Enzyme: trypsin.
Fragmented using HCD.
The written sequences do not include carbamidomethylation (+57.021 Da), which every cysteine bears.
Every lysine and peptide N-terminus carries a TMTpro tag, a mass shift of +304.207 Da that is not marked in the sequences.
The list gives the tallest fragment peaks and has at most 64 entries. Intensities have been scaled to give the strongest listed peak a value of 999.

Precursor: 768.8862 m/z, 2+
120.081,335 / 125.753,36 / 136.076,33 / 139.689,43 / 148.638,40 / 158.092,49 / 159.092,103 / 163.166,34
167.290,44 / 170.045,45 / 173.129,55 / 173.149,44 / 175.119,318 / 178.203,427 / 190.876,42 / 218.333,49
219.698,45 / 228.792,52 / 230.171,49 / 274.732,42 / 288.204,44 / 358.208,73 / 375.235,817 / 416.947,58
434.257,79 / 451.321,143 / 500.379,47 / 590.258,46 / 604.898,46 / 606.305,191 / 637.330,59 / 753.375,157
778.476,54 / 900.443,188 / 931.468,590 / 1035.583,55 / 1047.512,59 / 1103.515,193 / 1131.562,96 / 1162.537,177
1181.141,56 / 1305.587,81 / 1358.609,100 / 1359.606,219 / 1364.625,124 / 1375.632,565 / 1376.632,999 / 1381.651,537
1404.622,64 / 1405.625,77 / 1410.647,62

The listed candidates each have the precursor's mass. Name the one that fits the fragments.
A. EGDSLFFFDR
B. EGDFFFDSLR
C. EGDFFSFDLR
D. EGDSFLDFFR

Option B, EGDFFFDSLR.

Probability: 99%
Peaks accounted for: 120.08 = imm. F; 158.09 = y1-NH3; 175.12 = y1; 288.20 = y2; 358.21 = y3-NH3; 375.24 = y3; 434.26 = b1; 606.31 = b3; 637.33 = y5; 753.38 = b4; 900.44 = b5; 931.47 = y7; 1047.51 = b6; 1103.52 = y9; 1162.54 = b7